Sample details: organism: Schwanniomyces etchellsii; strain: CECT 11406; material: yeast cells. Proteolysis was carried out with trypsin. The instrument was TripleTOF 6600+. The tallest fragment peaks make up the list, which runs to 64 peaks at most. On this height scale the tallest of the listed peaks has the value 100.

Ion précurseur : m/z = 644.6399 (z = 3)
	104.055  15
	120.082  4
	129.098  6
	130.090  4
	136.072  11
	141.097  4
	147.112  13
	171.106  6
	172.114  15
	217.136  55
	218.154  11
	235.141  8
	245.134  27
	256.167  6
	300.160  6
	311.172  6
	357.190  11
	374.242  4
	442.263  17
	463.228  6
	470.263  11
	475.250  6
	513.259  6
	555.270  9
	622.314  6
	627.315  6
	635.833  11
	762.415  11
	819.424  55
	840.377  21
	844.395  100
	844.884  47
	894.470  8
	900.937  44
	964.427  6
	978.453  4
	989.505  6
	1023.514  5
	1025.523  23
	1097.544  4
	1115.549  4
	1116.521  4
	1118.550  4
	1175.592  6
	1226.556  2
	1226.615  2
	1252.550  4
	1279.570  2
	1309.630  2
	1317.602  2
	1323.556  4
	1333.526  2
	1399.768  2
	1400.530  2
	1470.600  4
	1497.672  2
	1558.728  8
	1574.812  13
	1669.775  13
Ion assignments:
104.055	immonium M
120.082	immonium F
147.112	y1
217.136	a2
218.154	y2
245.134	b2
622.314	y11²⁺
840.377	y8
844.395	y15²⁺
900.937	y16²⁺
964.427	b8
1097.544	y10-H2O
1115.549	y10
1226.615	y11-NH3
1558.728	y14
1669.775	y15-H2O
Top hit: MIEDAEKFKSSDDAFAK
Match probability: 99%
Modifications: none
Molecular formula: C84H130N20O30S
Theoretical neutral mass: 1930.8982 Da
Error: -0.2 ppm
Cleavages seen: 9 of 16
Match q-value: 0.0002
Order taken from the database: D4-E6, S10-F15
Another precursor seems to contribute: LGEGIGSSIQEAK [z=2] - b5 470.263, y4 475.250, y8 819.424, y12 1175.592